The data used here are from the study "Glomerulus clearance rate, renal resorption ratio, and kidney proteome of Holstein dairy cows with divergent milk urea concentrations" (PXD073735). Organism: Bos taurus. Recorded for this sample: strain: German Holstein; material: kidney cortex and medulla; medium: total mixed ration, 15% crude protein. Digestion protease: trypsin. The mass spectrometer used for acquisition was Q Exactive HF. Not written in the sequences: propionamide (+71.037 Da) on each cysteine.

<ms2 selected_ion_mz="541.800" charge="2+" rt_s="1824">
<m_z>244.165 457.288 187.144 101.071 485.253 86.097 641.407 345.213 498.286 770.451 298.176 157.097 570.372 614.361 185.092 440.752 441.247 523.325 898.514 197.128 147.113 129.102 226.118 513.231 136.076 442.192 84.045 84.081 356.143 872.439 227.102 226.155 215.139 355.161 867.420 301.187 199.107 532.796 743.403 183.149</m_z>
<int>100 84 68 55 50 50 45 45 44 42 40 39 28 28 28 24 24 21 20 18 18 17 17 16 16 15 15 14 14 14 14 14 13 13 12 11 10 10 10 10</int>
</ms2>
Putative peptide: SPQEALPGRK
Probability correct: 99%
Other contenders: n/a
Modifications: none; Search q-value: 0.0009; Organism: Bos taurus; Residues whose order the peaks leave open: P7-R9
What each peak is: y4 457.288, imm Q 101.071, imm L/I 86.097, y6 641.407, y9²⁺ 498.286, y7 770.451, a2 157.097, y5 570.372, b2 185.092, y8-H2O²⁺ 440.752, y8-NH3²⁺ 441.247, y8 898.514, y1 147.113, y1-H2O 129.102, PQ internal 226.118, b5 513.231, b4 442.192, imm E-H2O 84.045, imm K-NH3 84.081, PQE internal 355.161, p-H2O²⁺ 532.796